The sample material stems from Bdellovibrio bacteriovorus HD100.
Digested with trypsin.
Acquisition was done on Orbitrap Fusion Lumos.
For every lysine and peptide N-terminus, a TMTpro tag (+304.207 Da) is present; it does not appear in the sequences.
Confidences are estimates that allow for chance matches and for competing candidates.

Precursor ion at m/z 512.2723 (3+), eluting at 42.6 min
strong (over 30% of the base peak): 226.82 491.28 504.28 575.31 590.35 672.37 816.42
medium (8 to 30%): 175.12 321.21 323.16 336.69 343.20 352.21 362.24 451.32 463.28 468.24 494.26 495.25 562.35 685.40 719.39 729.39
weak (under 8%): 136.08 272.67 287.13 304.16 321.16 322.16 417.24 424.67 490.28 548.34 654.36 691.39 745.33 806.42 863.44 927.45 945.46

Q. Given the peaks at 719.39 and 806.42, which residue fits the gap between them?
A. That is a gap of 87.03, so it matches serine (S) (residue mass 87.03).

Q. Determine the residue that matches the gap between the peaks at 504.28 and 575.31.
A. Gap 71.03: alanine (A), residue mass 71.04.

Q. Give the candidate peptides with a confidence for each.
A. GEVESGPASIER, very high

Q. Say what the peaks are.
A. [(175.12, "y1"), (287.13, "y2-NH3"), (304.16, "y2"), (336.69, "y6++"), (362.24, "b1"), (417.24, "y3"), (463.28, "a2"), (491.28, "b2"), (504.28, "y4"), (562.35, "a3"), (575.31, "y5"), (590.35, "b3"), (672.37, "y6"), (691.39, "a4"), (719.39, "b4"), (729.39, "y7"), (806.42, "b5"), (816.42, "y8"), (863.44, "b6"), (927.45, "y9-H2O"), (945.46, "y9")]

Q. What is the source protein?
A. Efflux transporter (nolG, Q6MIU0), residues 801 to 812.

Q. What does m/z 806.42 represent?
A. The ion observed at m/z 806.42 is b5. It represents the first 5 residues (GEVES), charge 1+.

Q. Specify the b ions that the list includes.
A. b1, b2, b3, b4, b5 and b6.

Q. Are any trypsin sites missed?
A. No site was missed.